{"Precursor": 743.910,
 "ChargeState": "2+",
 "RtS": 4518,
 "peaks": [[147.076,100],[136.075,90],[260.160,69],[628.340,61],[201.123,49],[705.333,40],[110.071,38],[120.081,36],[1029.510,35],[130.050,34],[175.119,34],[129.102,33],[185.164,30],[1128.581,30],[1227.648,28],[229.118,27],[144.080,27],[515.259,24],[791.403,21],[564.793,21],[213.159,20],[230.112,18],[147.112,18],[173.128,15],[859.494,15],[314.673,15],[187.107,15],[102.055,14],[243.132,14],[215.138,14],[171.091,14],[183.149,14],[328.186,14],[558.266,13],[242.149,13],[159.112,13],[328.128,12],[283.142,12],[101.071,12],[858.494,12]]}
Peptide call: SVYAHFPINVVIQ (99%)
Elemental formula: C71H107N17O18; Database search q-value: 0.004; Protein: Large ribosomal subunit protein uL6 (RPL9, P32969); Residues: 94-106; Species: Homo sapiens; Cleavage: one end was not made by the enzyme; Residues the ladder does not order: S1-V2, Y3-H5, P7-N9
Ion assignments:
imm(Q): 101.071
imm(H): 110.071
imm(F): 120.081
y1-NH3: 130.050
imm(Y): 136.075
y1: 147.076
a2: 159.112
internal VI-CO: 185.164
b2: 187.107
internal VI: 213.159
y2-H2O: 242.149
y2-NH3: 243.132
y2: 260.160
b9^2+: 515.259
b5: 558.266
b10^2+: 564.793
b6: 705.333
b9: 1029.510
b10: 1128.581
b11: 1227.648

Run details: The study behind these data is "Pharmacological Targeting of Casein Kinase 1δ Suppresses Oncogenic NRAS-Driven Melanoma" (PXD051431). This sample is of Homo sapiens origin. The sample: material: cells; treatment: bait: FLAG-S-USP46; extract: tandem affinity purification (anti-FLAG then S-protein). Digestion: trypsin. Fragmentation by HCD; spectra measured on Q Exactive.